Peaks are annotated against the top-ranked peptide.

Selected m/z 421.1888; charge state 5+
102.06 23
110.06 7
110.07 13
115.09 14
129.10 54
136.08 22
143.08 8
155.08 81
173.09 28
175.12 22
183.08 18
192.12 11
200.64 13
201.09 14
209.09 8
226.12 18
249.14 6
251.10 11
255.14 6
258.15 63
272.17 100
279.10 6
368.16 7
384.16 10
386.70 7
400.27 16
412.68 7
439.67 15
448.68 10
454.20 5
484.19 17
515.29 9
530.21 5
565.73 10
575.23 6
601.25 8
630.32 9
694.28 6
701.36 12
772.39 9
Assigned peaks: 272.17 [y2], 258.15 [y4^2+], 173.09 [a2], 102.06 [a1], 175.12 [y1], 136.08 [Imm-Y], 183.08 [b2-18], 400.27 [y3], 115.09 [int AA-28], 201.09 [b2], 200.64 [y3^2+], 110.07 [Imm-H], 701.36 [y6], 192.12 [y3-17^2+], 251.10 [int DY-28], 515.29 [y4], 772.39 [y7], 630.32 [y5], 143.08 [int AA], 386.70 [y7^2+], 575.23 [b10-18^2+], 255.14 [y2-17], 279.10 [int DY], 249.14 [y4-18^2+], 530.21 [b5]
Proposed peptides:
1. EAAEEDRNHDYAADDKPR | 99%
PTMs: none
Elemental formula: C85H128N28O35
Precursor error: -1.0 ppm
Residues the ladder does not order: E1-A2, A3-E5, D6-Y11

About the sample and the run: This sample is of Drosophila melanogaster origin. Proteins were cut into peptides with trypsin. Mass spectrometer Q Exactive, fragmentation HCD.